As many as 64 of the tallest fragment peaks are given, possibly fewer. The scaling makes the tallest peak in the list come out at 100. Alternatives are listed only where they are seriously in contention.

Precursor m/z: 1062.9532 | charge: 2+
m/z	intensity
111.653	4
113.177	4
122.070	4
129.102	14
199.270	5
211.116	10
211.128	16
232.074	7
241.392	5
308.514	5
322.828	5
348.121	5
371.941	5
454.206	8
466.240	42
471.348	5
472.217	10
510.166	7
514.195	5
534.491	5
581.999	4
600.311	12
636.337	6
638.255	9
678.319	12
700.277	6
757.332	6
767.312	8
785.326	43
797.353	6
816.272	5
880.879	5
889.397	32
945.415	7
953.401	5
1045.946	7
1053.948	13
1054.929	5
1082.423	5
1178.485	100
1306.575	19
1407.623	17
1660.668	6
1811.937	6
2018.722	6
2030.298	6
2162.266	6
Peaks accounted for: 466.240 y4; 678.319 y6; 1178.485 y10; 1306.575 y11; 1407.623 y12; 797.353 y13++; 889.397 y15++; 348.121 b3; 880.879 y15-NH3++; 945.415 y16-NH3++; 514.195 b5-H2O; 700.277 b6-H2O; 1053.948 p-H2O++; 472.217 int. PSWT; 600.311 int. PSWTK
ID: MSEPSWTKPEC(+57.02)NPDGSFR [90%]
Modifications: carbamidomethylation on C11 | Chemical formula: C90H133N25O31S2 | Calculated mass: 2123.9041 Da | Precursor error: -5.8 ppm | Intensity explained: 55% | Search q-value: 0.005

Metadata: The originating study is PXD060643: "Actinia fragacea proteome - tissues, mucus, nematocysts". The sample material stems from Actinia fragacea. Sample details: material: nematocysts; extract: SDT buffer protein extract, trypsin digest. The peptides result from digestion with trypsin. Acquisition was done on Q Exactive HF.